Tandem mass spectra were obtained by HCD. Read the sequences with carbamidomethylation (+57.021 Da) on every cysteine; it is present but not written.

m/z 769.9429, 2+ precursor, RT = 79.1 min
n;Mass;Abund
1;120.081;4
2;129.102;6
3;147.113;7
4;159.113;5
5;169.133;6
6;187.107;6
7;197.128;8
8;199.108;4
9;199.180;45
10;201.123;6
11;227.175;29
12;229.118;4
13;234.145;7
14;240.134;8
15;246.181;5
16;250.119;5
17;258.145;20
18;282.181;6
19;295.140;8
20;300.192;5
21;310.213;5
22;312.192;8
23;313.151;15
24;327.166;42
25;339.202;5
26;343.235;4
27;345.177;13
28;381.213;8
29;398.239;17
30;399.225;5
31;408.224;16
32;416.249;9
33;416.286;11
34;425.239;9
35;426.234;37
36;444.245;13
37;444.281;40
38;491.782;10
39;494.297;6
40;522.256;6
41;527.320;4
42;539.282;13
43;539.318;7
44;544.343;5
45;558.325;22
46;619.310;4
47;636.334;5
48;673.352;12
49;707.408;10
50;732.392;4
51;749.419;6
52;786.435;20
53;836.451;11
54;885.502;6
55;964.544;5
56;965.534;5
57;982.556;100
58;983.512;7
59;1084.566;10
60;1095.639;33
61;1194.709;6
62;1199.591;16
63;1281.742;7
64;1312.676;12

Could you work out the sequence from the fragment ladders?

Charge 2+ and m/z 769.9429 put the neutral mass of the precursor at 1537.871 Da.

y ions in order from the C-terminus, measured from water plus a proton (19.018):
y1 147.113: +128.095 = K
y2 234.145: +87.032 = S
y4 444.281: +210.136 = maybe L/I + P; order not shown
y5 558.325: +114.044 = N
y6 673.352: +115.027 = D
y7 786.435: +113.083 = L/I
y8 885.502: +99.067 = V
y9 982.556: +97.054 = P
y10 1095.639: +113.083 = L/I
y11 1194.709: +99.070 = V
y12 1281.742: +87.033 = S
Step from the final y ion to the whole peptide (MH+): 257.14 = maybe E + K, or R + T; order not shown

In the b series, reading runs from the N-terminus and begins at a proton (1.007):
b 258.145: +257.138 = maybe E + K, or R + T; order not shown
b 345.177: +87.032 = S
b 444.245: +99.068 = V

These singly charged ions give only part of the sequence: [gap 257.138]SVLPVLDN[gap 210.136]SK. Mass does not tell L from I, so L stands for either.

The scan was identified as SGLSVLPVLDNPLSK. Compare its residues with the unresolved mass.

SGL accounts for the 257.138 gap (calc. 257.138).
PL accounts for the 210.136 gap (calc. 210.137).
The peptide's calculated mass is 1537.872 Da.

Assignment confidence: very high
Peak labels: 147.113: y1 +K | 234.145: y2 +S | 444.281: y4 +PL | 558.325: y5 +N | 673.352: y6 +D | 786.435: y7 +L | 885.502: y8 +V | 982.556: y9 +P | 491.782: y9(2+) | 1095.639: y10 +L | 1194.709: y11 +V | 1281.742: y12 +S | 258.145: b3 +SGL | 345.177: b4 +S | 444.245: b5 +V | 129.102: y1-18 | 964.544: y9-18 | 965.534: y9-17 | 240.134: b3-18 | 327.166: b4-18 | 426.234: b5-18 | 539.318: b6-18 | 416.249: a5 | 159.113: internal SV-28 | 169.133: internal PV-28 | 187.107: internal SV | 197.128: internal PV | 201.123: internal LS | 229.118: internal LD | 282.181: internal LSV-18 | 300.192: internal LSV | 310.213: internal VLP | 425.239: internal PVLD | 539.282: internal PVLDN | 636.334: internal PVLDNP
Probably co-isolated: LLLDTFEYQGLVK (2+), giving 227.175: b2 | 246.181: y2 | 416.286: y4 | 544.343: y5 | 707.408: y6 | 836.451: y7 | 1084.566: y9 | 1199.591: y10 | 1312.676: y11